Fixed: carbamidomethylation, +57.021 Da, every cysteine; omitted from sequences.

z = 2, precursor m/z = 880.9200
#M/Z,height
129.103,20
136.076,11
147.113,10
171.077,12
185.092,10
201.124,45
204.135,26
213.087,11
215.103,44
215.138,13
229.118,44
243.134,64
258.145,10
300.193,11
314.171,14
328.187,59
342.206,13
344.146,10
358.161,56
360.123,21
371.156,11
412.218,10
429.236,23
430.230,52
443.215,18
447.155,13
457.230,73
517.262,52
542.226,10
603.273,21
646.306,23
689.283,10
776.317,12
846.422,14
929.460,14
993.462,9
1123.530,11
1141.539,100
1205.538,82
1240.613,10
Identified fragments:
mz,ion
147.113,y1 +K
204.135,y2 +G
430.230,y4 +PE
517.262,y5 +S
646.306,y6 +E
846.422,y8 +SI
993.462,y9 +M(ox)
1205.538,y11 +PD
603.273,y11^2
215.103,b2 +VD
328.187,b3 +I
457.230,b4 +E
129.103,y1-H2O
412.218,y4-H2O
929.460,y9-CH4SO
1141.539,y11-CH4SO
1240.613,y12-CH4SO
300.193,a3
429.236,a4
185.092,int. SP
201.124,int. SI
213.087,int. PD
215.138,int. IE-CO
229.118,int. DI
243.134,int. IE
342.206,int. IEV
358.161,int. DIE
360.123,int. PDM(ox)
371.156,int. SPEG
447.155,int. PDM(ox)S
689.283,int. PDM(ox)SIE
Best candidate: VDIEVPDM(ox)SIESPEGK
Assignment confidence: almost certain
Elemental formula: C74H121N17O30S
Calculated mass: 1759.8186 Da
Explained intensity: 90%
Backbone bonds with an ion: 11 of 15
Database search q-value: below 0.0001
Protein match: AHNAK nucleoprotein (AHNAK, A0ABI8ARF9)
Location: 2335-2350
Neutral mass: 1759.825 Da
Residues whose order the peaks leave open: V1-D2, P6-D7, S9-I10, P13-E14

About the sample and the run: Sampled organism(s): Felis catus. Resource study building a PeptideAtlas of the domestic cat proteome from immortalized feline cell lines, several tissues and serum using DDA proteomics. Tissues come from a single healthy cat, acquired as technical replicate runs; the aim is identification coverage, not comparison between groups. Enzymatic digestion was performed using trypsin. The peptide ions were fragmented by HCD; the mass spectrometer was Q Exactive HF.